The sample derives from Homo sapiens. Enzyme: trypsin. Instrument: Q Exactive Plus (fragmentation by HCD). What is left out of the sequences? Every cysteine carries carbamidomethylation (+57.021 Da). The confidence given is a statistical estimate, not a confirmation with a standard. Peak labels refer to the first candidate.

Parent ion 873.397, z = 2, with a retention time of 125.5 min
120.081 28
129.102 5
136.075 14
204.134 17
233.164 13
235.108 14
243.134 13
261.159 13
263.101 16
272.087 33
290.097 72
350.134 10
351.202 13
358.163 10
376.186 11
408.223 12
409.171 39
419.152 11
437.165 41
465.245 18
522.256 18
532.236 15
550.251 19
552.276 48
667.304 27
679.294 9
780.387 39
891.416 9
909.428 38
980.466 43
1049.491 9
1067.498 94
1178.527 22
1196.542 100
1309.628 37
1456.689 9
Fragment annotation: 204.13 is y2 +GK; 351.20 is y3 +F; 408.22 is y4 +G; 465.25 is y5 +G; 552.28 is y6 +S; 667.30 is y7 +D; 780.39 is y8 +L; 909.43 is y9 +E; 980.47 is y10 +A; 1067.50 is y11 +S; 1196.54 is y12 +E; 1309.63 is y13 +L; 1456.69 is y14 +F; 290.10 is b3 +SSD; 437.17 is b4 +F; 550.25 is b5 +L; 679.29 is b6 +E; 129.10 is y1-H2O; 891.42 is y9-H2O; 1049.49 is y11-H2O; 1178.53 is y12-H2O; 272.09 is b3-H2O; 419.15 is b4-H2O; 532.24 is b5-H2O; 409.17 is a4; 522.26 is a5; 233.16 is internal FL-CO; 235.11 is internal DF-CO; 243.13 is internal LE; 261.16 is internal FL; 263.10 is internal DF; 350.13 is internal SDF; 358.16 is internal ELD; 376.19 is internal DFL; 120.08 is immonium F
Hits:
1. SSDFLESAELDSGGFGK [99%]
Modified residues: none | Chemical formula: C75H112N18O30 | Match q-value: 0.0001 | From protein: Receptor-interacting serine/threonine-protein kinase 1 (RIPK1, Q13546) | Neutral mass: 1744.779 Da | Stretches of unproven order: S1-D3, G16-K17